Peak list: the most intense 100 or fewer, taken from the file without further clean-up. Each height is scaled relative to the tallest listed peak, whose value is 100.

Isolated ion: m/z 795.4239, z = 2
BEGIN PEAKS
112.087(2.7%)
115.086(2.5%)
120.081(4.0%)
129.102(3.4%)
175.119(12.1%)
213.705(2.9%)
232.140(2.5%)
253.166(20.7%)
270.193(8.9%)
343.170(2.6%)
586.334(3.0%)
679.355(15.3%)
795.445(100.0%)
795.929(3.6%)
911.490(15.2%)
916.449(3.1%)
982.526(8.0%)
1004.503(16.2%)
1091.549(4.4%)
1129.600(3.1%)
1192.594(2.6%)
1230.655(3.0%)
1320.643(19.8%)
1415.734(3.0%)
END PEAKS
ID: LRGATSPVEAFTQGR (high)
PTMs: none; Theoretical neutral mass: 1588.8322 Da; Intensity explained: 56%; Cleavages seen: 10 of 14; Measured neutral mass: 1588.833 Da
Explained peaks:
- b2-NH3+, 253.166
- y13+, 1320.643
- y9+, 1004.503
- y6+, 679.355
- b9+, 911.490
- y1+, 175.119
- b2+, 270.193
- b10+, 982.526
- y10+, 1091.549
- imm. F, 120.081
- b11+, 1129.600
- b14+, 1415.734
- b12+, 1230.655
- b6+, 586.334
- imm. R-NH3, 112.087
- y3-NH3+, 343.170
- y11+, 1192.594
- y2+, 232.140

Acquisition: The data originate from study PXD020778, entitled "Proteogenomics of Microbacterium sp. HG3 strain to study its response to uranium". The sample was prepared from Microbacterium sp. Protease used: trypsin. Which instrument? Q Exactive HF.